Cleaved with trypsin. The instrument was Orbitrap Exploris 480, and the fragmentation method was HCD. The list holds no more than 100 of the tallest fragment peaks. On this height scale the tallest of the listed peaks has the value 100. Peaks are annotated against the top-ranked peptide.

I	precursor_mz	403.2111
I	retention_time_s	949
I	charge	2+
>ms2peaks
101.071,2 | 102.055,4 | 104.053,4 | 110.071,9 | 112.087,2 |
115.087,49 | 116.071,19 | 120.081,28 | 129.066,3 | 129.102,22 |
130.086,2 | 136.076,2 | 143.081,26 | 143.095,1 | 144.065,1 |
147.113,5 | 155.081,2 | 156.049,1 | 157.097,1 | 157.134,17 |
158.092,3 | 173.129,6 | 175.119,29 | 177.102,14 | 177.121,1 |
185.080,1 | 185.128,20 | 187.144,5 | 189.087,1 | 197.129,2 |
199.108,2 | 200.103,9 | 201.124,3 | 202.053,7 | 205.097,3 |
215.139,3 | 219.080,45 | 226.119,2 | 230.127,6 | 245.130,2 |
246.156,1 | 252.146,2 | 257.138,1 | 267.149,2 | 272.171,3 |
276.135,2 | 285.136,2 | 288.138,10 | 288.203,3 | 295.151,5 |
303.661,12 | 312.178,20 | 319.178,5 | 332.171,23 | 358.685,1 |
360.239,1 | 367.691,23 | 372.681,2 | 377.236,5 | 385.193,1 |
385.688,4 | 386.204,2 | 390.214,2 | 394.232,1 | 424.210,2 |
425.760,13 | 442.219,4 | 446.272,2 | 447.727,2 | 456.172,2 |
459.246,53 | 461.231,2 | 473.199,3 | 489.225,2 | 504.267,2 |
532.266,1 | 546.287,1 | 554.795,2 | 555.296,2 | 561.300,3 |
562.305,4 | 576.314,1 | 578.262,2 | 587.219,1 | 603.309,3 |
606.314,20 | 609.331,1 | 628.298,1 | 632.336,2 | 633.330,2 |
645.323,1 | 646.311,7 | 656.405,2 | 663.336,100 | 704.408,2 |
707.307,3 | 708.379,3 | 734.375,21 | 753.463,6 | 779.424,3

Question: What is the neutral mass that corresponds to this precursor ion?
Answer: By the relation M = (m/z − 1.00728) × 2, M is 804.408 Da.

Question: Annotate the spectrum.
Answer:
* 101.071 = internal AG-CO
* 110.071 = immonium H
* 112.087 = immonium R-NH3
* 115.087 = a2+
* 120.081 = immonium F
* 129.066 = internal AG
* 143.081 = b2+
* 158.092 = y1-NH3+
* 175.119 = y1+
* 177.102 = internal GF-CO
* 200.103 = b3+
* 205.097 = internal GF
* 257.138 = internal FH-CO
* 276.135 = internal AGF
* 285.136 = internal FH
* 295.151 = y2-NH3+
* 303.661 = y4++
* 312.178 = y2+
* 332.171 = y5++
* 367.691 = y6++
* 442.219 = y3-NH3+
* 459.246 = y3+
* 489.225 = internal GFFH
* 606.314 = y4+
* 646.311 = y5-NH3+
* 663.336 = y5+
* 734.375 = y6+

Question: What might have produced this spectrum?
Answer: AAGFFHR
ID confidence: firm, 99%
Could also be: none

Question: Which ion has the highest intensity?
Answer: The ion y5+ accounts for m/z 663.336: the last 5 residues (GFFHR), charge 1+.